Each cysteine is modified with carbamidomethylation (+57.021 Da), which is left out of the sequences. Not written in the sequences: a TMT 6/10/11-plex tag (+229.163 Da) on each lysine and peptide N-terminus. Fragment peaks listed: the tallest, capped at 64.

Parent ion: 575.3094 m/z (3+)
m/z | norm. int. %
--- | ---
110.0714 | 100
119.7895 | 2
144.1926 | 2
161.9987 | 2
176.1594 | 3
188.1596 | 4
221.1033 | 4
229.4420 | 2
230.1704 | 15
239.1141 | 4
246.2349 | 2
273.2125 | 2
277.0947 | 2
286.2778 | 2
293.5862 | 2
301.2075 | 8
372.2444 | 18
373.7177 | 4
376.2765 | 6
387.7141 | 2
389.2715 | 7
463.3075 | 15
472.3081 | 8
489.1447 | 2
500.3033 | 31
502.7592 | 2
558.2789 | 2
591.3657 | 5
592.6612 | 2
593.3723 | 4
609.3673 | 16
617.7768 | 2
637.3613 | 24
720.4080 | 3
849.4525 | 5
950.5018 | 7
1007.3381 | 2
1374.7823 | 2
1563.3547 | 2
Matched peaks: 110.0714 imm. H | 221.1033 internal HT-H2O | 230.1704 tag ion | 239.1141 internal HT | 273.2125 a1 | 301.2075 b1 | 372.2444 b2 | 376.2765 y1 | 387.7141 b5²⁺ | 463.3075 y2 | 472.3081 a3 | 500.3033 b3 | 502.7592 b7²⁺ | 558.2789 b8-H2O²⁺ | 591.3657 y3 | 609.3673 a4 | 637.3613 b4 | 720.4080 y4 | 849.4525 y5 | 950.5018 y6
Candidate: AAQHHTEEQSK
ID confidence: 99%
Could also be: -
PTMs: only the fixed ones
Monoisotopic mass: 1722.9055 Da
Error: +0.5 ppm
Explained intensity: 85%
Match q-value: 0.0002
Protein: RNA-binding protein 28 (RBM28, Q9NW13)
Observed mass: 1722.906 Da

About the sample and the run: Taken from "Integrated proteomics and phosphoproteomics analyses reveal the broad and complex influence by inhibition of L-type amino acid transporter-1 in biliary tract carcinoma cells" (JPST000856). The sample material stems from Homo sapiens. Experimental condition: strain: KKU-100; material: biliary tract cancer cells; extract: whole proteome. The digestion used trypsin. MS/MS acquired on Q Exactive.